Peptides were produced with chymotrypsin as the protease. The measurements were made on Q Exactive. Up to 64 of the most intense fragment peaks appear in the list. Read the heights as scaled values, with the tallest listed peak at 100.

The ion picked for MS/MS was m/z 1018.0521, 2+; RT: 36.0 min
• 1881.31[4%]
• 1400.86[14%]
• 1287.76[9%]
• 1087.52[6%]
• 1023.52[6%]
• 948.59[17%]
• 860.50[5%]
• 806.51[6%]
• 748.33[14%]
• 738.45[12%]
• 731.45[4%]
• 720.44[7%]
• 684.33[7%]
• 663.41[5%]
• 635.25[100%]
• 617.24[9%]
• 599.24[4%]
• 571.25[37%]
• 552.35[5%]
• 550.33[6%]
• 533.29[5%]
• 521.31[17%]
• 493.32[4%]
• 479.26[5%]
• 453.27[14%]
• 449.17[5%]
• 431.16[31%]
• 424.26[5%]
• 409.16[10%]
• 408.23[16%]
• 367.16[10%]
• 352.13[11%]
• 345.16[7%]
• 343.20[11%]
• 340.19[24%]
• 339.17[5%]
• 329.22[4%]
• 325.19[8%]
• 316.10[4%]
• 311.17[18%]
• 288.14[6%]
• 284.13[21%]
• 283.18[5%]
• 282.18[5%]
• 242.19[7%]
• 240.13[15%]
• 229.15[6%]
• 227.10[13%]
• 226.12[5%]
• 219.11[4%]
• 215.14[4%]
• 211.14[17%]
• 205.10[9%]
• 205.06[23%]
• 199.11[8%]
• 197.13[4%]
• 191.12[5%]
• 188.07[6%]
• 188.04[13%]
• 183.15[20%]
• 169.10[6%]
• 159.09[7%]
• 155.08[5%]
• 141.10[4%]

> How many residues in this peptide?
The peptide has 19 residues.

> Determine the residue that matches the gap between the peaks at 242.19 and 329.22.
The gap amounts to 87.03; the matching residue is serine (S) at residue mass 87.03.

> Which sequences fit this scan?
LKSVPAAAPIPIELPEGM(+15.99)W
Certainty: confident, 99%

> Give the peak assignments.
y5 (635.25), y5-CH4SO (571.25), internal PEGM(+15.99) (431.16), internal PIE (340.19), internal PEG (284.13), internal PAAA (311.17), internal PAAAPI (521.31), b10 (948.59), internal PAAAP (408.23), internal PAA (240.13), y6 (748.33), internal IPIE (453.27), b14 (1400.86), b8 (738.45), y2 (352.13), y3 (409.16), b13 (1287.76), y1 (205.10), y5-H2O (617.24), imm. W (159.09), y6-CH4SO (684.33), b8-H2O (720.44), b2 (242.19), y3-CH4SO (345.16), internal PIPIE (550.33), y2-CH4SO (288.14), y9-CH4SO (1023.52), y9 (1087.52), internal API (282.18), internal PIPIEL (663.41), b3 (329.22)

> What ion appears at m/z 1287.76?
m/z 1287.76: b13, the first 13 residues (LKSVPAAAPIPIE), charge 1+.

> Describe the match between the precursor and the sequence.
The calculated m/z is 1018.0503, so the error is +1.8 ppm.